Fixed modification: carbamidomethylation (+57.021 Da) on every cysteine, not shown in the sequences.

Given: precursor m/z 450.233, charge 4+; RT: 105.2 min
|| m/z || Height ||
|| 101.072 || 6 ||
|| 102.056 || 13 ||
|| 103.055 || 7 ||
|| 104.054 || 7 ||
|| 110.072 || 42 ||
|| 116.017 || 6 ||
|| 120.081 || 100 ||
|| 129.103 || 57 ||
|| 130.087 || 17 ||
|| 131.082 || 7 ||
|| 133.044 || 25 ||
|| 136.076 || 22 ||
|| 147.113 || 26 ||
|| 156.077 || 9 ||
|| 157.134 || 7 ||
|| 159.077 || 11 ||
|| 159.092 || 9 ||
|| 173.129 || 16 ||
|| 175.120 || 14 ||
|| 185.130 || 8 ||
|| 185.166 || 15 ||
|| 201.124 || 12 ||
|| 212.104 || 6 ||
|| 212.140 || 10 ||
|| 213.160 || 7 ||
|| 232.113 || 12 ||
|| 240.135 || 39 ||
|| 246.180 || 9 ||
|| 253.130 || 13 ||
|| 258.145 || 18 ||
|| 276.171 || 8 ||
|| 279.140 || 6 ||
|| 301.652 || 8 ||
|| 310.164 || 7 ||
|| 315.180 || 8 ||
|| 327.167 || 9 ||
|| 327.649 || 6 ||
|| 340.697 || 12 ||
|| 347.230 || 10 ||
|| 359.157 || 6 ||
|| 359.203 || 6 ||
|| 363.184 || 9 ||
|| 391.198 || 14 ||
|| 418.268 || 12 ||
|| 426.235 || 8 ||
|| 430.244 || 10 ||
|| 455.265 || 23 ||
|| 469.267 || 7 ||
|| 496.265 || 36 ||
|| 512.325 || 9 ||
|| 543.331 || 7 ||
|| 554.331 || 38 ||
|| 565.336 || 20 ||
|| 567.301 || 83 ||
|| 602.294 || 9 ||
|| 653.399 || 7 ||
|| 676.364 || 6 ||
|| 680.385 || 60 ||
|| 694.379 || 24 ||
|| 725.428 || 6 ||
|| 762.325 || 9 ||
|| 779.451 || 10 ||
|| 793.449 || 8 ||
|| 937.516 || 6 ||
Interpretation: FKDPNCVGTVLASRPH
How sure: firm, 99%
Runners-up: -
Formula: C78H124N24O23S
Theoretical neutral mass: 1796.8992 Da
Protein: DAZ-associated protein 1 (DAZAP1, Q96EP5)
Order not shown by the fragments: F1-K2, P4-N5, G8-T9, S13-R14
Annotated peaks:
  110.07 immonium H
  120.08 immonium F
  131.08 internal GT-CO
  133.04 immonium C(cam)
  156.08 y1
  157.13 internal LA-CO
  159.08 internal GT
  173.13 internal TV-CO
  185.13 internal LA
  185.17 internal VL-CO
  201.12 internal TV
  212.10 internal PN
  213.16 internal VL
  240.14 internal VGT-H2O
  253.13 y2
  258.15 internal VGT
  276.17 b2
  301.65 b5²⁺
  315.18 internal ASR
  340.70 y6²⁺
  391.20 b3
  469.27 y9²⁺
  496.27 y4
  567.30 y5
  602.29 b5
  680.39 y6
  762.33 b6
  779.45 y7
  937.52 y9
Probable co-eluting peptide: KPGTAVVEFATVK, charge 3, m/z 449.60; its peaks: y1 147.11, y2 246.18, y3 347.23, y4 418.27, b5 455.27, b6 554.33, y5 565.34, b7 653.40, y6 694.38, y7 793.45

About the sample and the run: The biological material was derived from Homo sapiens. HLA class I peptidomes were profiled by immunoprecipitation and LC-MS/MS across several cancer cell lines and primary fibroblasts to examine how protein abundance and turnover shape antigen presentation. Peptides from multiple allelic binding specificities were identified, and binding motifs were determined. Conditions of this sample: material: cells; extract: HLA class I bound peptides (immunoprecipitation); fraction: SCX fraction 3. How were the ions fragmented? By HCD.